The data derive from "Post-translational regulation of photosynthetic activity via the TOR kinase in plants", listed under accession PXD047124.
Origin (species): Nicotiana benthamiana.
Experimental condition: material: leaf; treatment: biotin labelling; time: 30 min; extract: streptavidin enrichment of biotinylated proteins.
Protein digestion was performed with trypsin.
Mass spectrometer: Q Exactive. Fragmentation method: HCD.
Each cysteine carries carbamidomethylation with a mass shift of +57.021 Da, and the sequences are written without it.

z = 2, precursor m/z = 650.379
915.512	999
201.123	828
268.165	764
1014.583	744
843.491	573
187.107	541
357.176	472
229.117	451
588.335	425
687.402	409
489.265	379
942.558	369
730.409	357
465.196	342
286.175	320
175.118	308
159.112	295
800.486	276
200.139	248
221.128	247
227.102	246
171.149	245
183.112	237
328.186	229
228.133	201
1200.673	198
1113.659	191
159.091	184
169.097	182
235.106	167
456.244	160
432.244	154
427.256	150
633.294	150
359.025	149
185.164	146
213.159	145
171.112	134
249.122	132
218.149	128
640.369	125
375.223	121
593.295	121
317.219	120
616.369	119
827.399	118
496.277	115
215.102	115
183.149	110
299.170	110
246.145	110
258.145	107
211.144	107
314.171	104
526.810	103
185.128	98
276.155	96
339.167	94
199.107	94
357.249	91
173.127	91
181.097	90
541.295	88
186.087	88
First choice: VSVVDLVVNVEK
Conf.: 99%
Cleavages seen: 10 of 11
Protein: Glyceraldehyde-3-phosphate dehydrogenase (LOC107796678, A0A1S4AE99)
Residues: 324-335
Termini: one end was not made by the enzyme
Order not shown by the fragments: E11-K12
Fragment assignments:
276.155	y2
375.223	y3
489.265	y4
588.335	y5
687.402	y6
800.486	y7
915.512	y8
1014.583	y9
1113.659	y10
1200.673	y11
187.107	b2
286.175	b3
258.145	y2-H2O
169.097	b2-H2O
268.165	b3-H2O
159.112	a2
314.171	int VVD
328.186	int VDL
427.256	int VVDL